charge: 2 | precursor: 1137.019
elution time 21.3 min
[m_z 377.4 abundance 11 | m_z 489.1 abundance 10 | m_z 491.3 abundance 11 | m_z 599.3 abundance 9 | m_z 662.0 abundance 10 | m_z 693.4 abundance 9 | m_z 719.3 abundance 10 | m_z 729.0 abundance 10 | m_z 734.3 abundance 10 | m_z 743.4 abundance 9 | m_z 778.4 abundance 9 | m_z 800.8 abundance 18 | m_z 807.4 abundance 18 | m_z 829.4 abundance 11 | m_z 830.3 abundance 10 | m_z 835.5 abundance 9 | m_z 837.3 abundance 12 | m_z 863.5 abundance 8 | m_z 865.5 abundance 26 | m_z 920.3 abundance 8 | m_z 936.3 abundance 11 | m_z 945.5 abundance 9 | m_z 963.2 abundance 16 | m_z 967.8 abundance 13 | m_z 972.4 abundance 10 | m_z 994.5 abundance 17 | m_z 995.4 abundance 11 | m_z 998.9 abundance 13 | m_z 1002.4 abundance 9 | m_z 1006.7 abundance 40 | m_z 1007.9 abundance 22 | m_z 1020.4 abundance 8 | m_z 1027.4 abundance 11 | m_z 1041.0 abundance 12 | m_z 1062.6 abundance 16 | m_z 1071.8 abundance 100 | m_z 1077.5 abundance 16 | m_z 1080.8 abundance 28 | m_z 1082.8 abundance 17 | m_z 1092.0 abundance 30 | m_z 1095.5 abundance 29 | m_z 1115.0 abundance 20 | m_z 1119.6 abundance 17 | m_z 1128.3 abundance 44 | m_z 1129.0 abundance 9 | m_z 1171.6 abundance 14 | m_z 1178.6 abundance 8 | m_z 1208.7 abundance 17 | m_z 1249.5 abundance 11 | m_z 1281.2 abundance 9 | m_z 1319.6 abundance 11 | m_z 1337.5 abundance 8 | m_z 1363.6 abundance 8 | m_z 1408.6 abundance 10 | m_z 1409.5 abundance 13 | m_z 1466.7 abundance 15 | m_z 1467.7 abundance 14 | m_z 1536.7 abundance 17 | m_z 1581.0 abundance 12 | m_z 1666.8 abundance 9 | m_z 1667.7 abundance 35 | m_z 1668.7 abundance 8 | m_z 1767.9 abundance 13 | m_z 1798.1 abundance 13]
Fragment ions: {"693.4": "b6", "778.4": "y6", "807.4": "b7", "865.5": "y7", "936.3": "b8", "963.2": "y16^2", "994.5": "y8", "995.4": "y8 isotope", "1006.7": "y17^2", "1071.8": "b18^2", "1077.5": "y9-H2O or y18-H2O^2", "1095.5": "y9", "1128.3": "parent-H2O^2", "1178.6": "b10", "1208.7": "y10", "1319.6": "y11-H2O", "1337.5": "y11", "1408.6": "b12", "1466.7": "y12", "1467.7": "y12 isotope", "1667.7": "y14", "1668.7": "y14 isotope"}
Ranked matches:
  TC(+57.02)SKESNEELTESC(+57.02)ETKKL (0.99)
PTMs: carbamidomethylation on C2 and carbamidomethylation on C14; Matched intensity: 47%; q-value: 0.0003; Source protein: Kininogen-1 (KNG1, P01042); Location: 327-345

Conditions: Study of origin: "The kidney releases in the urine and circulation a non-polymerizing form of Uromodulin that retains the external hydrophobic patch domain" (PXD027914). Sample from Homo sapiens. Recorded for this sample: method: Orbitrap Fusion Lumos, chymotrypsin digest, CID. The proteins were cleaved with chymotrypsin. Peptide fragmentation: CID. Fragment tolerance: 0.5 m/z.